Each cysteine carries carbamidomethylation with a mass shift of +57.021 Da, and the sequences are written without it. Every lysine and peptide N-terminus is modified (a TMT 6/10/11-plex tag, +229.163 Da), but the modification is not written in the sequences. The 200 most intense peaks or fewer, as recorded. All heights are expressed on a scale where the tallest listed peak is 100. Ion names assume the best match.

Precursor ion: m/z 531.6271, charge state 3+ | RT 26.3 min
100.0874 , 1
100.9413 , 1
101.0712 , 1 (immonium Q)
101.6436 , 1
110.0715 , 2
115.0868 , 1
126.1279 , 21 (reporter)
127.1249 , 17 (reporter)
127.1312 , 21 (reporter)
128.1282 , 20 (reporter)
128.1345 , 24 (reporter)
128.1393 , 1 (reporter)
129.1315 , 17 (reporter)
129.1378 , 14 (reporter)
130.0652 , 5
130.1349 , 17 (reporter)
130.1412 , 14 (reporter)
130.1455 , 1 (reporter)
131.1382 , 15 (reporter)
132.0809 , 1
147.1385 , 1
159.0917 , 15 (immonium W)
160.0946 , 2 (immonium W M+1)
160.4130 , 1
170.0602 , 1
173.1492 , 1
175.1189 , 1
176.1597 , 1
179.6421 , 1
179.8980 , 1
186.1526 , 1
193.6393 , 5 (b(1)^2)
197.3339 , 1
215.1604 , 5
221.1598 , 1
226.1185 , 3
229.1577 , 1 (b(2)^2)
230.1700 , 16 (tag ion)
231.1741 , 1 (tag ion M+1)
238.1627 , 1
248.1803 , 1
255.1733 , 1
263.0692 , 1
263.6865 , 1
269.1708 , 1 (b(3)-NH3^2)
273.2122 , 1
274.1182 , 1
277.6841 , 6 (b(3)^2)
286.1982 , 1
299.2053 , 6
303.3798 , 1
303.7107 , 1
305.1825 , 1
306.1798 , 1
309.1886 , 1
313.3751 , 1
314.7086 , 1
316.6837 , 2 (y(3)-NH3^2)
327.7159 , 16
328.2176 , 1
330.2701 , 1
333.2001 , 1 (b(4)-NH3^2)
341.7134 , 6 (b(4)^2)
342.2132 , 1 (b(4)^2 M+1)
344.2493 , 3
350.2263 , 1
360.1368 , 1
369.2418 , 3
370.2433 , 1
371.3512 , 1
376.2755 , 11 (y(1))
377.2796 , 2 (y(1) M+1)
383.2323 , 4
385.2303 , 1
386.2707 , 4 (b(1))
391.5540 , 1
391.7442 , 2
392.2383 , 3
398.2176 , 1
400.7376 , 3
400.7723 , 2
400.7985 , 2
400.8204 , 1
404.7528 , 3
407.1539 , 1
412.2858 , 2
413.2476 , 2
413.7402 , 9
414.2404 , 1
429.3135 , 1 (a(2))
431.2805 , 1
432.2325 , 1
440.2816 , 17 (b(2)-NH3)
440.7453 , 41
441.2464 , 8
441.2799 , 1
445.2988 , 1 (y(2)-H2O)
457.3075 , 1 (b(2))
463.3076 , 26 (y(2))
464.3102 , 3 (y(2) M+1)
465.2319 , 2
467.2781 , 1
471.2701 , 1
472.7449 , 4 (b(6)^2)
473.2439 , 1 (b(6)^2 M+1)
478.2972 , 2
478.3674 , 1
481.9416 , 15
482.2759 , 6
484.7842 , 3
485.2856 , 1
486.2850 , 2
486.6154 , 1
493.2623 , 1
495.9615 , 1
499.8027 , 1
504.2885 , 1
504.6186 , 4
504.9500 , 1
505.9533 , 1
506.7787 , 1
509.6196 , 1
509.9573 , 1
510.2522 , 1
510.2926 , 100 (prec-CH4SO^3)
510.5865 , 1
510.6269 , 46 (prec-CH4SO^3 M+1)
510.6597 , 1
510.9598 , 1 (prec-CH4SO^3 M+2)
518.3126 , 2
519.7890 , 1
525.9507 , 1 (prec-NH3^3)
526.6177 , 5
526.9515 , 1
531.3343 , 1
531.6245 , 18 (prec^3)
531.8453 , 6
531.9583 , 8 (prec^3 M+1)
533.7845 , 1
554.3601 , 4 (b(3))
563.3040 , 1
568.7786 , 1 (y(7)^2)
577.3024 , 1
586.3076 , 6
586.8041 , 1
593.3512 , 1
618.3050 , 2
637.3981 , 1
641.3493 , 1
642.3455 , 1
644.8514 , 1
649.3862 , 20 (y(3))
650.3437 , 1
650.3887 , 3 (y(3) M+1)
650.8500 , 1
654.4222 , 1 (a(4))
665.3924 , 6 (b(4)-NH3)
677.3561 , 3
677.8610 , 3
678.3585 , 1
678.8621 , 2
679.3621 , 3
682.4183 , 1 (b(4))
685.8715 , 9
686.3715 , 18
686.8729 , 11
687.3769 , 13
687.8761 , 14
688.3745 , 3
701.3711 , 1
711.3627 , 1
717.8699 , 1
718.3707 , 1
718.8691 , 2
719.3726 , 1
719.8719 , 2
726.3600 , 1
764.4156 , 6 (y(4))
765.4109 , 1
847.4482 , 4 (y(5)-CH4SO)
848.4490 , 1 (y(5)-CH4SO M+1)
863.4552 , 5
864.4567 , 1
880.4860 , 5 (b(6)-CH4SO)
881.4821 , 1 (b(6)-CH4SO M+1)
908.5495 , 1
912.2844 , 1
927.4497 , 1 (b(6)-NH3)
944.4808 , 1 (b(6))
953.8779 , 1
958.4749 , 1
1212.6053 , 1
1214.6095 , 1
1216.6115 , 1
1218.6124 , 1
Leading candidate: RAPQM(+15.99)DWSK
Estimated probability: 99%
Not ruled out: none in contention
Modified residues: oxidation on M5
Elemental formula: C64[13C]8H115N17[15N]2O19S
Calculated mass: 1591.8546 Da
Mass error: +3.0 ppm
Protein match: Na(+)/H(+) exchange regulatory cofactor NHE-RF1 (Nherf1, Q9JJ19)
Protein positions: 340-348
Measured neutral mass: 1591.859 Da

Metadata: Derived from Rattus norvegicus. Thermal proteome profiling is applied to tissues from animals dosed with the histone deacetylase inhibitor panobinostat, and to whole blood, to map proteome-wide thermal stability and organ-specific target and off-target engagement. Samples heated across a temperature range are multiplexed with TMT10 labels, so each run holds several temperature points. The digesting enzyme was trypsin. Fragmentation by HCD; spectra measured on Q Exactive.